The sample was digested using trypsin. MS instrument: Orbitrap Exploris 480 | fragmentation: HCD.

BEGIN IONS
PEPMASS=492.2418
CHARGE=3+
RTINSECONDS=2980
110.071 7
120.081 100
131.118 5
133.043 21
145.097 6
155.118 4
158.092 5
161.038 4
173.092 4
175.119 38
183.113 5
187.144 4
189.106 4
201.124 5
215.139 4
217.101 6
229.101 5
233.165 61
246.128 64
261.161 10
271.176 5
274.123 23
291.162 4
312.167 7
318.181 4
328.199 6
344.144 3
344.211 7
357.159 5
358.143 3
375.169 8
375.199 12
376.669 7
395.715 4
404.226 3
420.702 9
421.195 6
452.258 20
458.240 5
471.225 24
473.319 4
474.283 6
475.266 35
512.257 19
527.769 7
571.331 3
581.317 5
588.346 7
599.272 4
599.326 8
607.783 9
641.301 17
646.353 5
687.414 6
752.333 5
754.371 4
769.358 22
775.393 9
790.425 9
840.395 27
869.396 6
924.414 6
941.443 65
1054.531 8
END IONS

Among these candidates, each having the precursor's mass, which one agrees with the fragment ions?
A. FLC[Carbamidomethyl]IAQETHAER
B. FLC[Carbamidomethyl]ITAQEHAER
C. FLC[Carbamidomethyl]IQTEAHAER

(B)
Matched b and y ion counts: 10 for A, 14 for B and 10 for C.

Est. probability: 99%
Peak identities:
  175.119 y1
  375.199 y3
  512.257 y4
  641.301 y5
  769.358 y6
  840.395 y7
  420.702 y7²⁺
  941.443 y8
  471.225 y8²⁺
  1054.531 y9
  527.769 y9²⁺
  607.783 y10²⁺
  261.161 b2
  421.195 b3
  158.092 y1-NH3
  752.333 y6-NH3
  376.669 y6-NH3²⁺
  924.414 y8-NH3
  599.272 y10-NH3²⁺
  233.165 a2
  145.097 internal TA-CO
  173.092 internal TA
  187.144 internal IT-CO
  215.139 internal IT
  246.128 internal LC[Carbamidomethyl]-CO
  274.123 internal LC[Carbamidomethyl]
  357.159 internal C[Carbamidomethyl]IT-H2O
  375.169 internal C[Carbamidomethyl]IT
  110.071 immonium H
  120.081 immonium F
  133.043 immonium C(cam)
Probable co-eluting peptide: RAGINSVEELTQR/3 at m/z 491.60, with y3 404.226, b6 599.326, y5 646.353, y6 775.393